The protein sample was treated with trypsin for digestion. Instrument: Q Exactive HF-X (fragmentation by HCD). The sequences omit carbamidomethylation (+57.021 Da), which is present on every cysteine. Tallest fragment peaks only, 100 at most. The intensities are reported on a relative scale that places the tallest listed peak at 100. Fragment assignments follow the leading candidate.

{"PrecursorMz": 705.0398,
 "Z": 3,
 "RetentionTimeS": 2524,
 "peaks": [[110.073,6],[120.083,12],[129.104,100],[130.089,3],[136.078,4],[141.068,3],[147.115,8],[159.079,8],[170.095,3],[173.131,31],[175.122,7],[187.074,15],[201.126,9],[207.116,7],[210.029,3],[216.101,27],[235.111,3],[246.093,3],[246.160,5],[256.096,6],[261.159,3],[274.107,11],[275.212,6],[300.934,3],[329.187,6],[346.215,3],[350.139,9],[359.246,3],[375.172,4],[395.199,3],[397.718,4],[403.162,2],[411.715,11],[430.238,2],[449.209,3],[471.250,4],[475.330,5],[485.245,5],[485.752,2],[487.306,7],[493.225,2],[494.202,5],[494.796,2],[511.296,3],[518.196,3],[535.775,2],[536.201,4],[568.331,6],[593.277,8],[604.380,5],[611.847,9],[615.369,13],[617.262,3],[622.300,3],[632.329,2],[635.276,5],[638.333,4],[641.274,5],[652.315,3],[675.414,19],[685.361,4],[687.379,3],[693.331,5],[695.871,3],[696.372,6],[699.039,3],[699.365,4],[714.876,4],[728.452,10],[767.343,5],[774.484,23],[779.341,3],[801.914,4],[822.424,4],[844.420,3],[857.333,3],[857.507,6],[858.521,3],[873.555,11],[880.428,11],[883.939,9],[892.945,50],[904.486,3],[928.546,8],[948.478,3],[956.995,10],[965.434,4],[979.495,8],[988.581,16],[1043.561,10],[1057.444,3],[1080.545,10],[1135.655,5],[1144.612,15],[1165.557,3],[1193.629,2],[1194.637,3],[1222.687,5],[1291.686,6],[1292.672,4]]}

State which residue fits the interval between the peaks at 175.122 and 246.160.
With a residue mass of 71.037, alanine (A) matches the gap of 71.038.

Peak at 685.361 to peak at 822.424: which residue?
They sit 137.063 apart, and that matches histidine (H) (residue mass 137.059).

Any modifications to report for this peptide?
No modifications to list.

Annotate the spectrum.
y1 = 175.122, y2 = 246.160, y3 = 359.246, y4 = 487.306, y5 = 615.369, y6 = 728.452, y9 = 1043.561, y10 = 1144.612, y11 = 1291.686, y12++ = 714.876, y15++ = 844.420, y16++ = 892.945, y17++ = 956.995, y17+++ = 638.333, b2 = 201.126, b7 = 685.361, b8 = 822.424, b8++ = 411.715, b10++ = 535.775, b13++ = 693.331, y16-H2O++ = 883.939, y17-NH3++ = 948.478, a2 = 173.131, p-H2O+++ = 699.039, p-NH3+++ = 699.365, internal PSGDHF = 641.274, H immonium = 110.073, F immonium = 120.083

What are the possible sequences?
1. SIKPSGDHFTDAEIQQIAR - 0.99
Probably co-isolated: GESFDVVAETVKK/2 at m/z 704.88, with y1 = 147.115, b2 = 187.074, b3 = 274.107, y2 = 275.212, y4 = 475.330, y5 = 604.380, b6 = 635.276, y6 = 675.414, y7 = 774.484, y8 = 873.555, y9 = 988.581, y10 = 1135.655, y11 = 1222.687